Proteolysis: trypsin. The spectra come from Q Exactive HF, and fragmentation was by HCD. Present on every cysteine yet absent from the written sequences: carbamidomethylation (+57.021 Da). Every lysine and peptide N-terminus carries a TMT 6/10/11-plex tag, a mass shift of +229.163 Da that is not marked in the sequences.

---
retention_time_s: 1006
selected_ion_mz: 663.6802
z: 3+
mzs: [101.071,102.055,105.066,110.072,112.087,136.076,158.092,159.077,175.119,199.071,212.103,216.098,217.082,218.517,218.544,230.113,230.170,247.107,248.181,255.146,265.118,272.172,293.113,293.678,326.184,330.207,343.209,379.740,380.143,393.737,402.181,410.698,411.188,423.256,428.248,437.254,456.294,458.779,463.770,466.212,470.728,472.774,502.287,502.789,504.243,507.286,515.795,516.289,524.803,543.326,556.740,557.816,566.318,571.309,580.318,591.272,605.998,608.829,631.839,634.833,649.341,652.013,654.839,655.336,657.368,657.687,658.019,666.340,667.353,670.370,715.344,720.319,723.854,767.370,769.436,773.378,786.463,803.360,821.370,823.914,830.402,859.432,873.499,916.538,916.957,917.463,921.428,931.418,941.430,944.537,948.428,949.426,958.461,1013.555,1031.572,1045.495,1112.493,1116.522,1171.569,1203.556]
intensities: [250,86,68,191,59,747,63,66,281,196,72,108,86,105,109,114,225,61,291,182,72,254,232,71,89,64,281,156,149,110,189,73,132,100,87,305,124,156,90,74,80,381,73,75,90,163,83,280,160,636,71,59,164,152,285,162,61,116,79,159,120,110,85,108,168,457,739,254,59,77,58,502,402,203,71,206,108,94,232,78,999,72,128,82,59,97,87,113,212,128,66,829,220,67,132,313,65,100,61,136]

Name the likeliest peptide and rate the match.
RAETVSASQGDDSIAPR
Chance of being right: 99%
Other contenders: none

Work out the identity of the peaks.
y1	175.119
y2	272.172
y3	343.209
y4	456.294
y5	543.326
y7	773.378
y8	830.402
y9	958.461
y10	1045.495
y11	1116.522
y12	1203.556
b3(2+)	293.678
b5	786.463
b5(2+)	393.737
b6	873.499
b6(2+)	437.254
b7	944.537
b7(2+)	472.774
b8	1031.572
b8(2+)	516.289
b9(2+)	580.318
b10(2+)	608.829
b11(2+)	666.340
b12(2+)	723.854
b13(2+)	767.370
b14(2+)	823.914
b15(2+)	859.432
y1-NH3	158.092
y2-NH3	255.146
y3-NH3	326.184
y9-NH3	941.430
y9-H2O(2+)	470.728
b4-NH3	670.370
b5-NH3	769.436
b6-H2O(2+)	428.248
b7-H2O(2+)	463.770
b8-H2O	1013.555
b8-H2O(2+)	507.286
b9-H2O(2+)	571.309
b12-NH3(2+)	715.344
a7	916.538
internal SA	159.077
internal SQ	216.098
imm Q	101.071
imm E	102.055
imm R-NH3	112.087
cleaved tag	230.170

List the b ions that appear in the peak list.
b3, b5, b6, b7, b8, b9, b10, b11, b12, b13, b14 and b15.

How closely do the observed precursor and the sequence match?
We calculate m/z 663.6781, so the error is +3.1 ppm.

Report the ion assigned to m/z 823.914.
Assignment for m/z 823.914: b14(2+), i.e. the first 14 residues (RAETVSASQGDDSI), charge 2+.